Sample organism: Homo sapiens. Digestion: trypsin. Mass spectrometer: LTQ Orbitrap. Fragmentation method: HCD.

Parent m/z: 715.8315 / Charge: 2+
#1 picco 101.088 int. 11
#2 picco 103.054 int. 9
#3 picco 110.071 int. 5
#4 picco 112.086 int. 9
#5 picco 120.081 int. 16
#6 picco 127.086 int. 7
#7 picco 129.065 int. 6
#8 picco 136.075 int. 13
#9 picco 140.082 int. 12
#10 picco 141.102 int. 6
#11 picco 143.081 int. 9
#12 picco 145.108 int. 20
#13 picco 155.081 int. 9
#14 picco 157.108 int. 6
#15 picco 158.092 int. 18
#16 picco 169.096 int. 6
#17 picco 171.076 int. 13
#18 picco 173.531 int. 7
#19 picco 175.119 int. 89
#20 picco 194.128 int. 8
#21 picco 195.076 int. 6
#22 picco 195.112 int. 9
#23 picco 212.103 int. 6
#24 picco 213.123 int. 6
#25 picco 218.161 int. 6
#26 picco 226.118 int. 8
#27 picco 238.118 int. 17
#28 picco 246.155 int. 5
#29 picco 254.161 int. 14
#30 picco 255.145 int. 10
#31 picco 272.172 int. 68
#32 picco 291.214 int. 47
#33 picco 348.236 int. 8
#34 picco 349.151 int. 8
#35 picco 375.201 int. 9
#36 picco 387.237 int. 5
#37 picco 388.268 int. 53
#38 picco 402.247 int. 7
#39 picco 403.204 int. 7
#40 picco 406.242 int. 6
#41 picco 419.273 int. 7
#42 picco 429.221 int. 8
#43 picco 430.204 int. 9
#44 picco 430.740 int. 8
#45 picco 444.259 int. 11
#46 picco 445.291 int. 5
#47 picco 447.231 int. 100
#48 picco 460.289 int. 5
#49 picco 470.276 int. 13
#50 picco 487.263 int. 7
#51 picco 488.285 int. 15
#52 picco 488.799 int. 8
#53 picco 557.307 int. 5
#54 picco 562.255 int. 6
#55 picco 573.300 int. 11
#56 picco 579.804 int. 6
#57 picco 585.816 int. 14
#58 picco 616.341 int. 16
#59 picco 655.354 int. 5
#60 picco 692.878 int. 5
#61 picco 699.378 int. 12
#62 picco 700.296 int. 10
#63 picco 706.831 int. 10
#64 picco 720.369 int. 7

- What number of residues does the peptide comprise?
  11 residues.

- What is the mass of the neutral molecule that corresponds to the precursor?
  Neutral mass = 2 × (m/z − 1.00728) = 1429.648 Da.

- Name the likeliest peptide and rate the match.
  [iTRAQ4plex]-IETSYMDGTNR, 99%

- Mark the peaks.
  m/z 175.12: y1
m/z 447.23: y4
m/z 562.26: y5
m/z 387.24: b2
m/z 488.29: b3
m/z 157.11: y1-H2O
m/z 158.09: y1-NH3
m/z 429.22: y4-H2O
m/z 430.20: y4-NH3
m/z 470.28: b3-H2O
m/z 557.31: b4-H2O
m/z 720.37: b5-H2O
m/z 460.29: a3
m/z 706.83: parent-H2O++
m/z 112.09: R-NH3 immonium
m/z 136.08: Y immonium
m/z 145.11: tag ion

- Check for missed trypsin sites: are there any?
  No missed cleavages.

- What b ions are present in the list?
  b2 and b3.

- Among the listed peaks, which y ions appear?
  y1, y4 and y5.